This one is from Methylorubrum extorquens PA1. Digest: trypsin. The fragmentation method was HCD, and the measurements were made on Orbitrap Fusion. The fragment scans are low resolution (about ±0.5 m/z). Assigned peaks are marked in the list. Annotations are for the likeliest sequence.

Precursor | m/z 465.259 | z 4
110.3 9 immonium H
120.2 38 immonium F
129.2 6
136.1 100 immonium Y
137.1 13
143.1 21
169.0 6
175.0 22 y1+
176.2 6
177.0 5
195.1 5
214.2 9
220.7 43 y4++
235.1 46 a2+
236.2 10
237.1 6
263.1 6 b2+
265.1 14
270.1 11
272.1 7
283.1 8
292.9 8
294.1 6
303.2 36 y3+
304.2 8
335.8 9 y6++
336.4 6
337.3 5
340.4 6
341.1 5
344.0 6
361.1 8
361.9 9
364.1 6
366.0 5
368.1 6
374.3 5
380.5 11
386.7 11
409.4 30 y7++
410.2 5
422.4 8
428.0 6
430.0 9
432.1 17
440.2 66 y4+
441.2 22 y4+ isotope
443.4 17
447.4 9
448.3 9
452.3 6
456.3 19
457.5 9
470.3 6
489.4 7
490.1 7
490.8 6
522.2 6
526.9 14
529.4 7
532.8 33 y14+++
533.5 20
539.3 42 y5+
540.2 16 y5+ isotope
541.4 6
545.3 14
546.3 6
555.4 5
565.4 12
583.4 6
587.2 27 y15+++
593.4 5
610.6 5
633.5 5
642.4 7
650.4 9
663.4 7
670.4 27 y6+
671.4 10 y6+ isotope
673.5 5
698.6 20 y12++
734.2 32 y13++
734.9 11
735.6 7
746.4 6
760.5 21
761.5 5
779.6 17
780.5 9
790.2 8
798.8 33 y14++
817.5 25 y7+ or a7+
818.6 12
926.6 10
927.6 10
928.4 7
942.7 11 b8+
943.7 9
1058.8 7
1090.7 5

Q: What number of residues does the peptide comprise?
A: Residue count: 16.

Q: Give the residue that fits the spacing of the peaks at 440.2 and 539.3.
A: It works out to 99.1, which fits valine (V) (residue mass 99.1).

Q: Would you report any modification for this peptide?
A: No, there is none to report.

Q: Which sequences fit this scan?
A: VYEALRLPVFMVHGAR
Probability: 99%
Lower-ranked matches: none in contention

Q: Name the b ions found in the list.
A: b2 and b8.

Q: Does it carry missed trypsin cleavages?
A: Missed cleavages: 1; C-terminal to R6.

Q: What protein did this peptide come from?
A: Alpha/beta hydrolase related (TK0001_1169, A0A2N9AK76), residues 273 to 288 (not unique: other genes encoding it, 1).